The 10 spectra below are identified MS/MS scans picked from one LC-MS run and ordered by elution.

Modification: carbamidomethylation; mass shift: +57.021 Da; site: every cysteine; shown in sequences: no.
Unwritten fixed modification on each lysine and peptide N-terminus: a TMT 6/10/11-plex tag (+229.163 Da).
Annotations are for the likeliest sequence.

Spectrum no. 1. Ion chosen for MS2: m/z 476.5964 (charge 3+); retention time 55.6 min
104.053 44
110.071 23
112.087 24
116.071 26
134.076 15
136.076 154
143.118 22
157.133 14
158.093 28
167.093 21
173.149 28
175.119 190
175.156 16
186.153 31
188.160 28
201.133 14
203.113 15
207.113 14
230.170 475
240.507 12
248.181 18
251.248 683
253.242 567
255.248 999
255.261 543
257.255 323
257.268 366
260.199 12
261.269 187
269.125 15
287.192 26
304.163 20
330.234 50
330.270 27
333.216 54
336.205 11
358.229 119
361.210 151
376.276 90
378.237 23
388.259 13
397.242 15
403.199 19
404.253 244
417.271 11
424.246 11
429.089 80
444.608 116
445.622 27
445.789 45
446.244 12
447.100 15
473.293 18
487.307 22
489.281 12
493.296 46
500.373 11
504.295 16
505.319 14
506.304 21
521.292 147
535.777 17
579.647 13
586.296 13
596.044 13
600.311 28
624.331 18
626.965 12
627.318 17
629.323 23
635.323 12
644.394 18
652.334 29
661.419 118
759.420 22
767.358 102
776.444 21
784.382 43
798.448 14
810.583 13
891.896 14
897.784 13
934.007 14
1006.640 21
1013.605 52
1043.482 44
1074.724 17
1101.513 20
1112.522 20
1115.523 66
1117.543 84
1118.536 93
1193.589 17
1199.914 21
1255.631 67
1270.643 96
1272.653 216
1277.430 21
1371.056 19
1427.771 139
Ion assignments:
104.053  immonium M
112.087  immonium R-NH3
136.076  immonium Y
158.093  y1-NH3
175.119  y1
230.170  whole tag
287.192  b1
304.163  y2
330.234  a2
358.229  b2
493.296  a3
521.292  b3
535.777  y6(2+)
644.394  y3-NH3
652.334  b4
661.419  y3
759.420  y4-NH3
767.358  b5
776.444  y4
1427.771  precursor
Match: GAYMDKER
How sure: strong, 90%
Monoisotopic mass: 1426.7644 Da | Measured neutral mass: 1426.767 Da | Order taken from the database: none

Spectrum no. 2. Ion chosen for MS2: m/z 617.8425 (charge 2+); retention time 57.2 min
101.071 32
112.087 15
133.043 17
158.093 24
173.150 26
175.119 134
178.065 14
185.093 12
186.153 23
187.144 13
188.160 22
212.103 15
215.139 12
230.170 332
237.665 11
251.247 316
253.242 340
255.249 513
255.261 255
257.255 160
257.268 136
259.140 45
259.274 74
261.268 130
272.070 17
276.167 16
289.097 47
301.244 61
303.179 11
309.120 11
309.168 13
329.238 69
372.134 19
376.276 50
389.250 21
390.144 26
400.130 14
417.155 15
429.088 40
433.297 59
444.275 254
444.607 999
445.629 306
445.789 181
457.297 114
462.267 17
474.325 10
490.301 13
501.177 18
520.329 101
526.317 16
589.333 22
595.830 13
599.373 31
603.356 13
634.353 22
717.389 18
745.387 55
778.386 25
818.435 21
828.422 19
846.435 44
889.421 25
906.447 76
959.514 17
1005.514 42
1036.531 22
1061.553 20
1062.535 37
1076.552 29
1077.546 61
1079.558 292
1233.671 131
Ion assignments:
101.071  immonium Q
112.087  immonium R-NH3
133.043  immonium C(cam)
158.093  y1-NH3
175.119  y1
230.170  whole tag
259.140  y2-NH3
276.167  y2
301.244  a1
329.238  b1
389.250  y3
457.297  b2
490.301  y4
589.333  a3
717.389  a4
745.387  b4
778.386  y6
818.435  a5
828.422  b5-H2O
846.435  b5
889.421  y7-NH3
906.447  y7
959.514  b6
Match: VQCQTLTR
How sure: strong, 90%
Monoisotopic mass: 1233.6702 Da | Measured neutral mass: 1233.670 Da | Order taken from the database: C3-Q4

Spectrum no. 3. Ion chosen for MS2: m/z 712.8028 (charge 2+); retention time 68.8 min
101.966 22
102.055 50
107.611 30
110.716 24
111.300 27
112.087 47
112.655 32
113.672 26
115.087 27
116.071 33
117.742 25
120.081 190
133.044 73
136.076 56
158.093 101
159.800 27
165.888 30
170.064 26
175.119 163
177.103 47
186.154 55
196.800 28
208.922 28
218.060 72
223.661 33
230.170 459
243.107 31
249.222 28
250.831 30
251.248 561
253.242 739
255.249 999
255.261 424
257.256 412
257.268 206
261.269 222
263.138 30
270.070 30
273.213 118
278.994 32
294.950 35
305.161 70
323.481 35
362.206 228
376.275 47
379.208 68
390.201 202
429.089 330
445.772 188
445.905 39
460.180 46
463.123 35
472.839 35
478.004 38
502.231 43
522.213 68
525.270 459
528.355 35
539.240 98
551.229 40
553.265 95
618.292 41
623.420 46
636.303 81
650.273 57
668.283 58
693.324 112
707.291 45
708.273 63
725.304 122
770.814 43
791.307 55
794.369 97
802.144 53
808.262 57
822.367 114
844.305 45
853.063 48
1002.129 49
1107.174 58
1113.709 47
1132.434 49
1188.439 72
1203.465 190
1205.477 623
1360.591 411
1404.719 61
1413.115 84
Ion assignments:
102.055  immonium E
112.087  immonium R-NH3
120.081  immonium F
133.044  immonium C(cam)
136.076  immonium Y
158.093  y1-NH3
175.119  y1
230.170  whole tag
305.161  y2-NH3
362.206  a1
379.208  y3
390.201  b1
522.213  y4-NH3
525.270  a2
539.240  y4
553.265  b2
636.303  b3-CH4SO
650.273  y5-H2O
668.283  y5
693.324  b4-CH4SO
707.291  y6-H2O
708.273  y6-NH3
725.304  y6
822.367  b5-CH4SO
Match: CYM[+15.9949]GECGFR
How sure: very strong, 99%
Monoisotopic mass: 1423.5886 Da | Measured neutral mass: 1423.591 Da | Order taken from the database: G7-F8

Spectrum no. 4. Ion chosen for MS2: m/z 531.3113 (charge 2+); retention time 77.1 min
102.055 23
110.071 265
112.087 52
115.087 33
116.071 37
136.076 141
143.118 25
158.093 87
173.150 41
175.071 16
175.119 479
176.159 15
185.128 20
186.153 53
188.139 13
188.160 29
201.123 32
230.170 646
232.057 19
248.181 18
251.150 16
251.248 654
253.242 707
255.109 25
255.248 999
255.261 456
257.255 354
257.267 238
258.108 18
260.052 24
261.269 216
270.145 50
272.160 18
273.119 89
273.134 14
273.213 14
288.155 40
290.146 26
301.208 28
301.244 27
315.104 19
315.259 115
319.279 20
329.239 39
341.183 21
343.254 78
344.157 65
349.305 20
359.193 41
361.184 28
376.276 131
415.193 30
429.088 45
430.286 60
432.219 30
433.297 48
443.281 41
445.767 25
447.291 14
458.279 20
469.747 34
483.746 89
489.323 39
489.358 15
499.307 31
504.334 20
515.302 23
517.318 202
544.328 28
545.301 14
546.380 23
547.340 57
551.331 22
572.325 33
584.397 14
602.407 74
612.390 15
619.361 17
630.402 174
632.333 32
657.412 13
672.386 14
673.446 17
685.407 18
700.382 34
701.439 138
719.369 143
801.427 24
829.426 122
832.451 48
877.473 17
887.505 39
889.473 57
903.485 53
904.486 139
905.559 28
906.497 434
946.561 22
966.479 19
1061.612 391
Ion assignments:
112.087  immonium R-NH3
158.093  y1-NH3
175.119  y1
230.170  whole tag
273.119  y2-NH3
290.146  y2
315.259  a1
343.254  b1
344.157  y3-NH3
361.184  y3
415.193  y4-NH3
430.286  b2
432.219  y4
489.323  a3
499.307  b3-H2O
517.318  b3
545.301  y5
602.407  a4
612.390  b4-H2O
630.402  b4
632.333  y6
673.446  a5
701.439  b5
719.369  y7
887.505  b7
1061.612  precursor
Match: ISSLAADR
How sure: very strong, 99%
Monoisotopic mass: 1060.6080 Da | Measured neutral mass: 1060.608 Da | Order taken from the database: none

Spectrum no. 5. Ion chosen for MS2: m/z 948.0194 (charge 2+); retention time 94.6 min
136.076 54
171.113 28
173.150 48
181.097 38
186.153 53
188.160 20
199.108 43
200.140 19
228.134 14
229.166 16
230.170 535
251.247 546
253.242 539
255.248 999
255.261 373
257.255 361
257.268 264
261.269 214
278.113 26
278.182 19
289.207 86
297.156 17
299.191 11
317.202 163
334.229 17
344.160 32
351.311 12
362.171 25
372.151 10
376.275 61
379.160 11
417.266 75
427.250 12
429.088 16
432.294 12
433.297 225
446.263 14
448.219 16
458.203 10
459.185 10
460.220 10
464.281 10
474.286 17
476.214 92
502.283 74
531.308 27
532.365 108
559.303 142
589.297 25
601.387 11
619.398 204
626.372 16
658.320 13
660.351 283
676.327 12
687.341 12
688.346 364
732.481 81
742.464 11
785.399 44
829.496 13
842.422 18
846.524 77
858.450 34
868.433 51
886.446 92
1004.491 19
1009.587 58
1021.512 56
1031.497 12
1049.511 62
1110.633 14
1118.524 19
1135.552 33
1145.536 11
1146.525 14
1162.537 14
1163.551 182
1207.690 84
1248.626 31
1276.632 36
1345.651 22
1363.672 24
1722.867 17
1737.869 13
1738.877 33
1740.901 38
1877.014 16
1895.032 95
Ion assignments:
136.076  immonium Y
230.170  whole tag
289.207  a1
317.202  b1
344.160  internal-PTY-H2O
362.171  internal-PTY
372.151  internal-QGGE
376.275  y1
379.160  internal-TYN
417.266  a2
427.250  b2-H2O
433.297  y2
474.286  a3
476.214  internal-PTYN
502.283  b3
531.308  a4
532.365  y3
559.303  b4
589.297  internal-PTYNI
601.387  y4-H2O
619.398  y4
660.351  y10-NH3(2+)
676.327  internal-PTYNIS
688.346  b5
732.481  y5
785.399  b6
829.496  y6-NH3
846.524  y6
858.450  a7
868.433  b7-H2O
886.446  b7
1009.587  y7
1021.512  a8
1031.497  b8-H2O
1049.511  b8
1110.633  y8
1135.552  a9
1145.536  b9-H2O
1146.525  b9-NH3
1163.551  b9
1207.690  y9
1276.632  b10
1345.651  b11-H2O
1363.672  b11
1895.032  precursor
Match: SQGGEPTYNISVGK
How sure: very strong, 99%
Monoisotopic mass: 1894.0202 Da | Measured neutral mass: 1894.024 Da | Order taken from the database: Q2-G3

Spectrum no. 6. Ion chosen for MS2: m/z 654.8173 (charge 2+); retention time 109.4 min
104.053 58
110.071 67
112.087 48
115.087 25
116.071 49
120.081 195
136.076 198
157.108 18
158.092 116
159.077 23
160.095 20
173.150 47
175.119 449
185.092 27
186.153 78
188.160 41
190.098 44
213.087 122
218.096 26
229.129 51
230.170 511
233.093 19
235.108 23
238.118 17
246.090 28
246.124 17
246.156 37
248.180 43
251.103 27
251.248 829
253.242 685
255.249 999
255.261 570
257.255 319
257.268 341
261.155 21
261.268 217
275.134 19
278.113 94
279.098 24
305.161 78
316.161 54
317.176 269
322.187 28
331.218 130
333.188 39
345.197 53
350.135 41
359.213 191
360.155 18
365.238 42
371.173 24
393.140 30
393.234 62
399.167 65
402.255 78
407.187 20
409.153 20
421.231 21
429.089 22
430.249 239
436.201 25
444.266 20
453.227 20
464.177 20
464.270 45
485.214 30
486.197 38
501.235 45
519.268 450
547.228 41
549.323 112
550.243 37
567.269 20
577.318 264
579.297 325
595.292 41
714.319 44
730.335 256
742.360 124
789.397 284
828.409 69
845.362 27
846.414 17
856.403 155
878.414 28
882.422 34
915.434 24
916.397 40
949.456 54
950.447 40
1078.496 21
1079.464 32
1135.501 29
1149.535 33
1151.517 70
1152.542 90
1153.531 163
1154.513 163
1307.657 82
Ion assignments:
104.053  immonium M
112.087  immonium R-NH3
120.081  immonium F
136.076  immonium Y
157.108  y1-H2O
158.092  y1-NH3
175.119  y1
230.170  whole tag
305.161  y2-NH3
322.187  y2
350.135  internal-ADY
365.238  a1
393.140  internal-DYN
393.234  b1
409.153  internal-YNM
436.201  y3-NH3
453.227  y3
464.177  internal-ADYN
464.270  b2
550.243  y4-NH3
567.269  y4
579.297  b3
730.335  y5
742.360  b4
828.409  a5
845.362  y6
856.403  b5
916.397  y7
Match: YADYNMFR
How sure: very strong, 99%
Monoisotopic mass: 1307.6171 Da | Measured neutral mass: 1307.620 Da | Order taken from the database: none

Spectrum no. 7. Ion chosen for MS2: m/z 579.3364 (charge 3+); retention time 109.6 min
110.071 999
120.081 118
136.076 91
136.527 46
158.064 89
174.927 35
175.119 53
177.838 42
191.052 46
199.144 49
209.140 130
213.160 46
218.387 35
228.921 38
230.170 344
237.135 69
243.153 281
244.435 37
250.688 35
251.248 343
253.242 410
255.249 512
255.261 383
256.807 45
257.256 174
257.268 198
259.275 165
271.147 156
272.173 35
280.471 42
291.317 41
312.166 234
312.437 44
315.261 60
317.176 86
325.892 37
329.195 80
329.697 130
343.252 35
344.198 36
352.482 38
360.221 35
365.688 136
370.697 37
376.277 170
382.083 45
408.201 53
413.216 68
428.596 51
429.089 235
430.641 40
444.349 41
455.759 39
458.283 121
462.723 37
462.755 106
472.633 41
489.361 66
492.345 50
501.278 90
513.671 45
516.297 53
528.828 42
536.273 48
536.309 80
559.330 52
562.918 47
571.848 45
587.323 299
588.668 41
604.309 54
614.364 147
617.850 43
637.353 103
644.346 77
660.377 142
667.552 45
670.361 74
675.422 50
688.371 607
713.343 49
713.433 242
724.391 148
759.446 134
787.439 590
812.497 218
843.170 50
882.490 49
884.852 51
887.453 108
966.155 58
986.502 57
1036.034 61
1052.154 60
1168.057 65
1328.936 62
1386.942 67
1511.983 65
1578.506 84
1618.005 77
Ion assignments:
110.071  immonium H
175.119  y1
230.170  whole tag
312.166  y3-NH3
315.261  a1
329.195  y3
343.252  b1
413.216  y4-NH3
458.283  b2
462.755  b6(2+)
501.278  y5
516.297  y10-NH3(2+)
559.330  a3
587.323  b3
614.364  y6
660.377  a4
670.361  b4-H2O
688.371  b4
713.433  y7
759.446  a5
787.439  b5
812.497  y8
Match: LDETVHVVIATPGR
How sure: very strong, 99%
Monoisotopic mass: 1734.9831 Da | Measured neutral mass: 1734.987 Da | Order taken from the database: A10-T11, P12-G13

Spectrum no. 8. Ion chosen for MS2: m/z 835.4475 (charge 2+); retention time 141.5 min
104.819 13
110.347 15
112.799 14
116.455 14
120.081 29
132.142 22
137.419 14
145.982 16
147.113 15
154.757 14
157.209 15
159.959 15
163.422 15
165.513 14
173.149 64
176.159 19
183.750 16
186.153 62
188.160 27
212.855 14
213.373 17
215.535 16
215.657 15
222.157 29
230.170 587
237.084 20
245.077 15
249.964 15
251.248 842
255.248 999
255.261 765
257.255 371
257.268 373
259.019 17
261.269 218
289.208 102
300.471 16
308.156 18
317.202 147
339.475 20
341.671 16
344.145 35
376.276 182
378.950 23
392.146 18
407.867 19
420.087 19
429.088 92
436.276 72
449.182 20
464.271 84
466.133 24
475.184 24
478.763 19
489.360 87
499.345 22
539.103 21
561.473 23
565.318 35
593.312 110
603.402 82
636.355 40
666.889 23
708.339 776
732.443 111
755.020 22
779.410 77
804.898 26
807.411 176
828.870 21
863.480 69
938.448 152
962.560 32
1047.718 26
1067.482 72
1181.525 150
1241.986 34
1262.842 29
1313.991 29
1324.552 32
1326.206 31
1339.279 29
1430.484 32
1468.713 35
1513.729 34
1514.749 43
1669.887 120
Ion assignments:
120.081  immonium F
230.170  whole tag
289.208  a1
317.202  b1
344.145  internal-EDV
376.276  y1
392.146  internal-FED
436.276  a2
464.271  b2
475.184  internal-EDVM
489.360  y2
565.318  a3
593.312  b3
603.402  y3
708.339  b4
732.443  y4
779.410  a5
807.411  b5
863.480  y5
938.448  b6
962.560  y6
1067.482  b7
1181.525  b8
1669.887  precursor
Match: SFEDVMENIK
How sure: very strong, 99%
Monoisotopic mass: 1668.8799 Da | Measured neutral mass: 1668.880 Da | Order taken from the database: none

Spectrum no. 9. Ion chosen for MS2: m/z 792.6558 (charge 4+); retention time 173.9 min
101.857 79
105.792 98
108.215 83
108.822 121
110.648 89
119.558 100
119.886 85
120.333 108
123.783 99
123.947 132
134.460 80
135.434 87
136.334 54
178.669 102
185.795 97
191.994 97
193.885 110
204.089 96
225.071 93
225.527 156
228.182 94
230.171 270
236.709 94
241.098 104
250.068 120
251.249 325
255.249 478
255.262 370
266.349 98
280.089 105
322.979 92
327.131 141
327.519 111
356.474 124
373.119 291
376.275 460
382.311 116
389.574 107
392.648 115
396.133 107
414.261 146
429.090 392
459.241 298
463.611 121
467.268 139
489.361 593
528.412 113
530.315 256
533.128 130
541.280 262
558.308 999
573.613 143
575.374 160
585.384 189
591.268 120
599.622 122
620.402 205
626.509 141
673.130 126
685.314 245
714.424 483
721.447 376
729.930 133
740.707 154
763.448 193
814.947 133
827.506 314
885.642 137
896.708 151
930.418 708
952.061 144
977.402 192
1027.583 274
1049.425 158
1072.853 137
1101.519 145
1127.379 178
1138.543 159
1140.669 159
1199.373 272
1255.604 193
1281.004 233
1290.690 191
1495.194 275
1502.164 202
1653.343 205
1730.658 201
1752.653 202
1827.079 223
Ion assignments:
230.171  whole tag
327.131  internal-PDN
373.119  internal-PCD
376.275  y1
459.241  b3
489.361  y2
530.315  a4
558.308  b4
620.402  y3
721.447  y4
930.418  b7
Match: DGGVPCDPDNIYLTTGASDGIVTMLK
How sure: strong, 90%
Monoisotopic mass: 3166.5932 Da | Measured neutral mass: 3166.594 Da | Order taken from the database: D1-G3, P5-D7, P8-V22
Apparently also in the isolation window: ELLELEALSASVESTGAAK (3+, m/z 792.78): y4 575.374, b3 585.384, b4 714.424, y6 763.448, b5 827.506, b7 1027.583, b8 1140.669

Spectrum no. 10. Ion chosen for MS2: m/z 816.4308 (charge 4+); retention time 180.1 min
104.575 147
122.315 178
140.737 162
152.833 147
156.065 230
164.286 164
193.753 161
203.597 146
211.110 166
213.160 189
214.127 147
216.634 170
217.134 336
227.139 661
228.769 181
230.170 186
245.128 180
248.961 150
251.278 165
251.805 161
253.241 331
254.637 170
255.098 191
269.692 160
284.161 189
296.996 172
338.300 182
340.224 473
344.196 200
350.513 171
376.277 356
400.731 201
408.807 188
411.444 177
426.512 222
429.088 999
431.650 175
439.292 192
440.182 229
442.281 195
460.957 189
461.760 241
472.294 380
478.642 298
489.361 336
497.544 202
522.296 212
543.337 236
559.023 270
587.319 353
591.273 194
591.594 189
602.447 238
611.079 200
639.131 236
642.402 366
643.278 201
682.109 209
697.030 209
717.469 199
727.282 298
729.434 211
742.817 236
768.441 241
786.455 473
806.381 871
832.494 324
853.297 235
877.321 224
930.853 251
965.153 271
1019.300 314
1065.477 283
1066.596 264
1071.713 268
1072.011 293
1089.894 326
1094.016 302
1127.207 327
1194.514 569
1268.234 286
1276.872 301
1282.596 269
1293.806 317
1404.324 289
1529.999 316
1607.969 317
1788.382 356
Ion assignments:
230.170  whole tag
376.277  y1
472.294  b2
489.361  y2
543.337  b3
602.447  y3
642.402  b4
717.469  y4
729.434  b5
768.441  b6-H2O
786.455  b6
832.494  y5
1066.596  y7
Match: LEAVSGPGGGAGGSAGGAAAPFVEAYDDIIK
How sure: strong, 90%
Monoisotopic mass: 3261.6923 Da | Measured neutral mass: 3261.694 Da | Order taken from the database: L1-E2, P7-E24, A25-Y26

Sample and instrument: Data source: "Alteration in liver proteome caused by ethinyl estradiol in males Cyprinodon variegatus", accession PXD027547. The sample derives from Cyprinodon variegatus. The study asks how the synthetic estrogen ethinyl estradiol changes the liver proteome of adult male sheepshead minnow. Fish were exposed to 100 ng/L ethinyl estradiol or a DMSO solvent control for 7 days. Five pools per treatment, each of three fish, were labelled in one TMT10-plex set and split into 8 fractions. Conditions of this sample: run type: fraction series; material: liver; sex: male; TMT mix: 5 ethinyl estradiol 100 ng/L pools and 5 solvent control (DMSO) pools; time: 7 days exposure. Enzyme: trypsin. Instrument = LTQ Orbitrap Elite.